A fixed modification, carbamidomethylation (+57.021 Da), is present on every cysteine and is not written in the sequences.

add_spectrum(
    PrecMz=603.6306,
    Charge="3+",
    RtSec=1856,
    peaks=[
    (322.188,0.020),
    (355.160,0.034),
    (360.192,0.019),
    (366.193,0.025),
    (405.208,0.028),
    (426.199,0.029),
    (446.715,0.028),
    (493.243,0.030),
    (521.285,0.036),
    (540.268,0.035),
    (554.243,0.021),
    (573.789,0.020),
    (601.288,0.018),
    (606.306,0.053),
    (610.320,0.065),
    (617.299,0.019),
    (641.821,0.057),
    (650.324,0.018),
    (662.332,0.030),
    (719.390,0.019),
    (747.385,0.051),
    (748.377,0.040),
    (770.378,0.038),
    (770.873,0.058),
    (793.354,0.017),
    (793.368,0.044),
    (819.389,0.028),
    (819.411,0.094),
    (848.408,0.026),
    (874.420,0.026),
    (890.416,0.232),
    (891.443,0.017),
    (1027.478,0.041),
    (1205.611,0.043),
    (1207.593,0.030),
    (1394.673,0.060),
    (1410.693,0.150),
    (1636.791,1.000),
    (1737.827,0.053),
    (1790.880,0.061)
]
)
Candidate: ATPEQAIAHPNWSMGAK, 99%
Matched intensity: 70%; Bonds covered: 10 of 16; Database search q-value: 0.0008; From protein: 1-deoxy-D-xylulose 5-phosphate reductoisomerase (dxr, B8GWR7); Taxon: Caulobacter vibrioides; Stretches of unproven order: I7-A8, N11-W12, S13-K17
Peak labels: 1636.791 y(15); 890.416 y(8); 1410.693 y(13); 610.320 PEQAIA internal; 770.873 y(14) 2+ 13C; 641.821 y(12) 2+; 606.306 y(11) 2+; 1737.827 y(16); 793.368 y(7); 1027.478 y(9); 770.378 y(14) 2+; 355.160 PEQ internal; 493.243 y(5); 426.199 PEQA internal; 322.188 IAH internal

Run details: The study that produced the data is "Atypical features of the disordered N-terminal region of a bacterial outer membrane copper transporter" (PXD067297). The origin of the sample is Caulobacter vibrioides NA1000. The sample: strain: NA1000; medium: PYE. Cleavage enzyme: trypsin. MS used: timsTOF Pro.